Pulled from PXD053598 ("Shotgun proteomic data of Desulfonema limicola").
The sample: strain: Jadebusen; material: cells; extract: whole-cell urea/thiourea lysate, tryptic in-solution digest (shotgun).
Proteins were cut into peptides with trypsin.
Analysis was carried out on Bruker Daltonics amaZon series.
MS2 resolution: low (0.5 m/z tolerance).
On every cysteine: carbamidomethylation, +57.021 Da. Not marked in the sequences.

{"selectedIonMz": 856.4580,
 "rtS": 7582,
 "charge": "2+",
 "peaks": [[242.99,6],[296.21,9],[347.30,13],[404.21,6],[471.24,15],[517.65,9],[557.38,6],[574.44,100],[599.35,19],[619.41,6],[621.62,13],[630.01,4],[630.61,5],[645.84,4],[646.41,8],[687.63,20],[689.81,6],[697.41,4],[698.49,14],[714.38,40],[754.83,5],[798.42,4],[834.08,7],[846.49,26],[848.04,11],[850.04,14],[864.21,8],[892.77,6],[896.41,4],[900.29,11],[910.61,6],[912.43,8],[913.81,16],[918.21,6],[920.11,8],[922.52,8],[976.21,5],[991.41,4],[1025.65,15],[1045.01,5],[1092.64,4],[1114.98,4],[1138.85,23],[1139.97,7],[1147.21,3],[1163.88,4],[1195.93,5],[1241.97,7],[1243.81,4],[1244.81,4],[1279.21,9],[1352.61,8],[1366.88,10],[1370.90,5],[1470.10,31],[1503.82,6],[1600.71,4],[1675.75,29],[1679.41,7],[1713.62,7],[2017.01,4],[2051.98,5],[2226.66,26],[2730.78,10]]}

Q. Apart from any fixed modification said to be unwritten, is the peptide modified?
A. Negative.

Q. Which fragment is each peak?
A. 347.30 = y3 +VTK; 517.65 = y5 +GI; 574.44 = y6 +G; 687.63 = y7 +I; 1241.97 = y12; 621.62 = y12++; 1370.90 = y13 +E; 1470.10 = y14 +V; 242.99 = b2 +LE; 471.24 = b4 +VE; 599.35 = b5 +Q; 714.38 = b6 +D; 912.43 = b8 +PT; 1025.65 = b9 +L; 1138.85 = b10 +I; 1195.93 = b11 +G; 697.41 = b6-NH3; 1139.97 = b10 M+1

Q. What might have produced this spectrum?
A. {"LEVEQDPTLIGGIVTK": "99%"}